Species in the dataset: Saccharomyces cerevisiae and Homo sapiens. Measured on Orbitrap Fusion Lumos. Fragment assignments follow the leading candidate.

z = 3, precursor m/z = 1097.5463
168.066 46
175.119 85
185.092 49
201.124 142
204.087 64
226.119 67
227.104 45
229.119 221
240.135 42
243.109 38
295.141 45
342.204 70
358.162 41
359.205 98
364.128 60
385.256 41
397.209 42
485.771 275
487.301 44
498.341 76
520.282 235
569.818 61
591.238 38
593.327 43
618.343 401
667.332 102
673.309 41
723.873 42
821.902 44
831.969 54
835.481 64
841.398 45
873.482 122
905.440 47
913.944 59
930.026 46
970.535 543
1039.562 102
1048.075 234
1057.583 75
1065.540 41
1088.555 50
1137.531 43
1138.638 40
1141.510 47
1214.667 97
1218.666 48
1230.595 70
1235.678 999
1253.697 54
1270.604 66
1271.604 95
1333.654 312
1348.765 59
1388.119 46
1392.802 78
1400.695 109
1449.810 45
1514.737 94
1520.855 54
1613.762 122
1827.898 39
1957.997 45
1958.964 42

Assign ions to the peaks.
y1 +R	175.119
y3 +PS	359.205
y4 +K	487.301
y8	873.482
y9 +P	970.535
y9++	485.771
y10 +S[+79.9663]	1137.531
y12 +PV	1333.654
y12++	667.332
y13++ +I	723.873
b2 +DL	229.119
b3 +I	342.204
b6 +EDS	673.309
b11	1230.595
b13 +GL	1400.695
b14 +N	1514.737
b15++ +Q	821.902
y10-H3PO4	1039.562
y10-H3PO4++	520.282
y11-H3PO4++	569.818
y12-H3PO4	1235.678
y12-H3PO4++	618.343
y13-H3PO4	1348.765
y14-H3PO4	1449.810
b8-H2O	841.398
b17-H2O++	913.944
a2	201.124
internal PS	185.092
internal NQ	243.109
internal IED	358.162
internal PVS[+79.9663]	364.128

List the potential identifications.
- DLIEDSSVQKDGLNQTTIPVS[+79.9663]PPSTTKPSR: 0.99

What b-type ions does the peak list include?
b2, b3, b6, b11, b13, b14 and b15.